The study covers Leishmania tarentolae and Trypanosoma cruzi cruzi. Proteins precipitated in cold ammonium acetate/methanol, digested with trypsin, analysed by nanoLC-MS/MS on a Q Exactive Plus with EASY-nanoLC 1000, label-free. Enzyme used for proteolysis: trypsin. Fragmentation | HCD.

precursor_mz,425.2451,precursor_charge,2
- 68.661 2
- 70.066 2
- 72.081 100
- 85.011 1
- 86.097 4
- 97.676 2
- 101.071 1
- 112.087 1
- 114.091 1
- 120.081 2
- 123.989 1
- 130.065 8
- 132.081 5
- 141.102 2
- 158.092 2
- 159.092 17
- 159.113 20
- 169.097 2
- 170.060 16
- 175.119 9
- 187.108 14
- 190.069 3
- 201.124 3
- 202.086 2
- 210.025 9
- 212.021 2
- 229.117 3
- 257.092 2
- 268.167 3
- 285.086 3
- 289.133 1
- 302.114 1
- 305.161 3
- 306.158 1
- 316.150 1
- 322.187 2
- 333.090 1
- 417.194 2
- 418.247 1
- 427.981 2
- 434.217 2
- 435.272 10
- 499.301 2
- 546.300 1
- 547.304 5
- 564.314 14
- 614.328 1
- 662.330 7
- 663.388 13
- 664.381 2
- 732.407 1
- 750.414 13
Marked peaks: 72.081 immonium V, 86.097 immonium L/I, 112.087 immonium R-NH3, 120.081 immonium F, 158.092 y(1)-NH3, 159.113 a(2), 169.097 b(2)-H2O, 175.119 y(1), 187.108 b(2), 201.124 int(VE-CO), 229.117 int(VE), 268.167 b(3)-H2O, 305.161 y(2)-NH3, 316.150 int(SVE), 322.187 y(2), 418.247 y(3)-NH3, 435.272 y(3), 546.300 y(4)-H2O, 564.314 y(4), 663.388 y(5), 732.407 y(6)-H2O, 750.414 y(6)
Proposed peptide: VSVELFR [0.99]
Modified residues: none
Chemical formula: C39H64N10O11
Explained intensity: 67%
Backbone bonds with an ion: 6 of 6
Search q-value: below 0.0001
Protein: Peptidyl-prolyl cis-trans isomerase (LtaPh_2214200, A0A640KGD5)
Protein positions: 43-49
Protein's organism: Leishmania tarentolae
Observed mass: 848.476 Da